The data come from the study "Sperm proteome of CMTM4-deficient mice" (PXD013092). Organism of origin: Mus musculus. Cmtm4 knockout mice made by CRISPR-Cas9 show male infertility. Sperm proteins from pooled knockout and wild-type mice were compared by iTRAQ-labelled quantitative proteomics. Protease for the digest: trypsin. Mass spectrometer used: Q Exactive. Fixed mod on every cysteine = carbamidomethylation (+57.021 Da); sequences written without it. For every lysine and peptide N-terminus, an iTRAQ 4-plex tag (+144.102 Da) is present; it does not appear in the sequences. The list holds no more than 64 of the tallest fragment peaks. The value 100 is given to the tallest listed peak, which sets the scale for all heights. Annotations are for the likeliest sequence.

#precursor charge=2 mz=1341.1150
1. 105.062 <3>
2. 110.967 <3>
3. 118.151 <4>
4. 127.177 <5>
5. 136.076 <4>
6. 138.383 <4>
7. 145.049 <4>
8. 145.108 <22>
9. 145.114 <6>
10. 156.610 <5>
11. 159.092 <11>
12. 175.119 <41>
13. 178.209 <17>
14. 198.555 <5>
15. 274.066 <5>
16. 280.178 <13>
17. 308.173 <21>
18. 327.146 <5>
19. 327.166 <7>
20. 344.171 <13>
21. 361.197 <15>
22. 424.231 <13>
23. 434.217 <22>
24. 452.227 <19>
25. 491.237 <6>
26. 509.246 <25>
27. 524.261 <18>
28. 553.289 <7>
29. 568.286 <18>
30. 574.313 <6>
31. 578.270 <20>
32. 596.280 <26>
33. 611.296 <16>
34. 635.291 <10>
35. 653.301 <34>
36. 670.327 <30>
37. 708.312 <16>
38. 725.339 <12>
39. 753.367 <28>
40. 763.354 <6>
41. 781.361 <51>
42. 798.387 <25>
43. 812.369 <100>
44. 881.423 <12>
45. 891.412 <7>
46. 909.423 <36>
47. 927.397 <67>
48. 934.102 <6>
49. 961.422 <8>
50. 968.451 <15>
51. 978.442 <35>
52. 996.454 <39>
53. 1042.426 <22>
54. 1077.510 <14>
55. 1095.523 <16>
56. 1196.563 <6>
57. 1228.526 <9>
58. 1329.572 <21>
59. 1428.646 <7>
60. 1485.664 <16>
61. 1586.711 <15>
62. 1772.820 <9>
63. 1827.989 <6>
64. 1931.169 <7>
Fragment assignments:
y1	175.119
y2	361.197
y3	524.261
y4	611.296
y5	725.339
y6	812.369
y7	927.397
y8	1042.426
y10	1228.526
y11	1329.572
y12	1428.646
y13	1485.664
y14	1586.711
y16	1772.820
b1	308.173
b3	452.227
b4	509.246
b5	596.280
b6	653.301
b7	781.361
b8	909.423
b9	996.454
b10	1095.523
b11	1196.563
y2-NH3	344.171
y5-NH3	708.312
b3-H2O	434.217
b4-H2O	491.237
b5-H2O	578.270
b6-H2O	635.291
b7-H2O	763.354
b8-H2O	891.412
b9-H2O	978.442
b10-H2O	1077.510
a1	280.178
a3	424.231
a5	568.286
a7	753.367
a8	881.423
a9	968.451
imm(Y)	136.076
imm(W)	159.092
tag ion	145.108
Possible sequences:
1. YGSGSGQQSVTGVTSVDDSNSYWR (99%)
Molecular formula: C110[13C]3H169N32[15N]O43
Calculated mass: 2680.2123 Da
Mass error: +1.2 ppm
Share of listed intensity explained: 85%
From protein: Stromal cell-derived factor 2 (Sdf2, Q9DCT5)
Position in protein: 48-71
Order not shown by the fragments: G2-S3, S15-V16